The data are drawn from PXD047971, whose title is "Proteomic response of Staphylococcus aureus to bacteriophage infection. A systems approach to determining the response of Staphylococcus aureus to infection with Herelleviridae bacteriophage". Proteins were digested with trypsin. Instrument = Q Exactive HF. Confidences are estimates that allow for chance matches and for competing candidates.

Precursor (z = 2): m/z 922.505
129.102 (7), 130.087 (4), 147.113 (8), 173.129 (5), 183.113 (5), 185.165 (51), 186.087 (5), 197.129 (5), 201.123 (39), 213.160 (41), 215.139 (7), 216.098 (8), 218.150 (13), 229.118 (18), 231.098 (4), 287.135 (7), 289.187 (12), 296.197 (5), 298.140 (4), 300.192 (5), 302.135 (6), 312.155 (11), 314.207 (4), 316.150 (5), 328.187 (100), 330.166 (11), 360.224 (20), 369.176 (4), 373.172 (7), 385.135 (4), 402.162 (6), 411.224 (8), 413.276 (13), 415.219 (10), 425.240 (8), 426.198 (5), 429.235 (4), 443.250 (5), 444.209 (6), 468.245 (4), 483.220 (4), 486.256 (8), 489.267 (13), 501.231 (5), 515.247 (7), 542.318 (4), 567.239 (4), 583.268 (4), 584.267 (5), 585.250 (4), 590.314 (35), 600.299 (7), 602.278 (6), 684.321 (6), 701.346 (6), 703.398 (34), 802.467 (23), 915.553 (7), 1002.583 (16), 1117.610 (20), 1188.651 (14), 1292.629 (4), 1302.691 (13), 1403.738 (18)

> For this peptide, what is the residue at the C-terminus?
K = lysine.

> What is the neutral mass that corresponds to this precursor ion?
Multiplying (m/z − 1.00728) by 2 gives a neutral mass of 1842.995 Da.

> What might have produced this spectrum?
VLDITNADSLVITEAAAK (prob. 99%)

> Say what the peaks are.
  328.19 b3
  185.17 a2
  213.16 b2
  201.12 y2-NH3
  590.31 y6
  703.40 y7
  802.47 y8
  1117.61 y11
  360.22 y4
  1403.74 y14
  229.12 internal LD
  1002.58 y10
  1188.65 y12
  1302.69 y13
  489.27 y5
  218.15 y2
  413.28 internal SLVI
  289.19 y3
  330.17 internal DIT
  312.16 internal DIT-H2O
  415.22 internal DSLV
  216.10 internal TN
  147.11 y1
  129.10 y1-H2O
  287.14 internal TNA
  215.14 internal IT
  915.55 y9
  373.17 internal TEAA
  402.16 internal TNAD
  302.14 internal TEA
  444.21 internal DITN
  197.13 internal IT-H2O
  186.09 internal NA
  300.19 a3
  296.20 internal VIT-H2O
  443.25 internal LDIT
  316.15 internal DSL
  298.14 internal DSL-H2O
  314.21 internal VIT
  130.09 y1-NH3
  542.32 b5
  231.10 internal TE

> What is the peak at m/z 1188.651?
m/z 1188.651 = y12; the last 12 residues (ADSLVITEAAAK), charge 1+.

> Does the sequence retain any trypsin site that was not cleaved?
No, none.